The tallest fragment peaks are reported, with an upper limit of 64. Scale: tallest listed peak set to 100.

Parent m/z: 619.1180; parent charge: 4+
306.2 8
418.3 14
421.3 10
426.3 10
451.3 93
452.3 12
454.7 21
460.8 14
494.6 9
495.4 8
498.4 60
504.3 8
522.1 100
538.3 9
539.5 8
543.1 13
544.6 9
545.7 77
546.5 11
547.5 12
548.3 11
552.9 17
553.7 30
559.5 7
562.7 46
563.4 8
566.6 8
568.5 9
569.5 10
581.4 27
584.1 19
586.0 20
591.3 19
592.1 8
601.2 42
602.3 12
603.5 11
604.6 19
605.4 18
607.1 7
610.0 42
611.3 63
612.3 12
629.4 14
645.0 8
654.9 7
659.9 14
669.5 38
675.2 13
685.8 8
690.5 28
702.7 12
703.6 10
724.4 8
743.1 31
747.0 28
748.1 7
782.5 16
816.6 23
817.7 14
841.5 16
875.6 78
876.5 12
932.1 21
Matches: {"(+304.21)-EK(+304.21)DILTAIAADLC(+57.02)K(+304.21)": "99%"}
Modifications: a TMTpro tag on the N-terminus, a TMTpro tag on K2, carbamidomethylation on C13 and a TMTpro tag on K14
Molecular formula: C91[13C]21H192N20[15N]6O32S
Intensity explained: 29%
Protein: Aldehyde dehydrogenase family 3 member A2 (ALDH3A2, P51648)
Protein's organism: Homo sapiens
Precursor neutral mass: 2472.443 Da
Residues the ladder does not order: E1-L5, A7-A9, A10-D11
Assigned peaks: [(306.2, "y2++"), (451.3, "y1"), (452.3, "y1 iso1"), (604.6, "b5++"), (611.3, "y2"), (612.3, "y2 iso1"), (654.9, "b6++"), (690.5, "y10++ or b7++"), (724.4, "y3"), (747.0, "y11++ or b8++"), (782.5, "b9++"), (875.6, "b11++"), (932.1, "b12++")]

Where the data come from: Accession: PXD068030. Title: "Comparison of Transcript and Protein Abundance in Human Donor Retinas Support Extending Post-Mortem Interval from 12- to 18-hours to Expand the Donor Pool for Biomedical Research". The sample was obtained from Homo sapiens. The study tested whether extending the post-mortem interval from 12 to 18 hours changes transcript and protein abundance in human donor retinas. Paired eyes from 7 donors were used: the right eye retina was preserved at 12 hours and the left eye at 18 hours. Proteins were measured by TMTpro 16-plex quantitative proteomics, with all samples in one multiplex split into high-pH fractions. Conditions of this sample: material: retina (macular punch inferior to fovea); mixed in multiplex: post-mortem interval 12 h and 18 h, 7 donors; fraction: high pH fraction 31% acetonitrile. The digest was prepared with trypsin. Data were collected with CID fragmentation on Orbitrap Eclipse. Fragment tolerance: 0.5 m/z.